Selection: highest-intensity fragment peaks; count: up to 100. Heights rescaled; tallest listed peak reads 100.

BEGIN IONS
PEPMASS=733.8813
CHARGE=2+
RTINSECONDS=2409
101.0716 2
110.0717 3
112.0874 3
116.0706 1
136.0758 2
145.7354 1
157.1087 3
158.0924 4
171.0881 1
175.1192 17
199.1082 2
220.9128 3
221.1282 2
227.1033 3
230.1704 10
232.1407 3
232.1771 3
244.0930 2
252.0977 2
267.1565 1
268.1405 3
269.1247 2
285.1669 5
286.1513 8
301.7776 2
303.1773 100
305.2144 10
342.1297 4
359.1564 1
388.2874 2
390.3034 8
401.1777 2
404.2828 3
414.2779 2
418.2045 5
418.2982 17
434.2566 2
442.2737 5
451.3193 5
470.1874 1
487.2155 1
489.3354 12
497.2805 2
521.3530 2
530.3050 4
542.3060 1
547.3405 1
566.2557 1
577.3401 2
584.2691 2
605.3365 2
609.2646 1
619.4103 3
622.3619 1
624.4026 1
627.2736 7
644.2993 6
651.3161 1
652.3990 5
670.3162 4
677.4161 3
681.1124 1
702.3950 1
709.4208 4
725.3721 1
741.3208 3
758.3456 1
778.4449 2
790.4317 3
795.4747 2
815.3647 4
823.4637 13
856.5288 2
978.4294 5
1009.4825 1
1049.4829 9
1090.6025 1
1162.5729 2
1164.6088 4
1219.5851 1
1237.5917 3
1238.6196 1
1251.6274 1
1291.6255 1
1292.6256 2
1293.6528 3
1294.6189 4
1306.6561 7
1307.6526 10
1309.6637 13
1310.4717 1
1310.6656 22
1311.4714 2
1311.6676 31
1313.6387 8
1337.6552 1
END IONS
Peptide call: (tmtpro)-LAYGNPEDQR
Estimated confidence: secure
Molecular formula: C57[13C]7H100N16[15N]2O21; Error: -0.4 ppm; Residues whose order the peaks leave open: P6-E7
Fragment matches:
- Imm-Q, 101.0716
- Imm-R-NH3, 112.0874
- Imm-Y, 136.0758
- y1-H2O, 157.1087
- y1-NH3, 158.0924
- y1, 175.1192
- internal PE-CO, 199.1082
- internal PE, 227.1033
- internal DQ, 244.0930
- internal GNP, 269.1247
- y2-H2O, 285.1669
- y2-NH3, 286.1513
- y2, 303.1773
- whole tag, 305.2144
- internal PED, 342.1297
- a1, 390.3034
- y3-NH3, 401.1777
- y3, 418.2045
- b1, 418.2982
- internal PEDQ, 470.1874
- b2, 489.3354
- a3, 624.4026
- y5-NH3, 627.2736
- y5, 644.2993
- b3, 652.3990
- b4, 709.4208
- precursor-NH3++, 725.3721
- y6-NH3, 741.3208
- y6, 758.3456
- y7, 815.3647
- b5, 823.4637
- y8, 978.4294

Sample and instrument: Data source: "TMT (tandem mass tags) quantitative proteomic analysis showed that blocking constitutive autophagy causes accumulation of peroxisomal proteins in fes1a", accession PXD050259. Species: Arabidopsis thaliana. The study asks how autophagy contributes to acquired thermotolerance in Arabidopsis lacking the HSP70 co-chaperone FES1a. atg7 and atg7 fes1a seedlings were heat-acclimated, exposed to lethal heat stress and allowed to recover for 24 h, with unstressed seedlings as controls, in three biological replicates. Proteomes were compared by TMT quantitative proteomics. Recorded for this sample: material: seedlings; medium: MS solid medium. Proteins were proteolysed with trypsin. Instrument used: Q Exactive HF. Fragmentation used: HCD.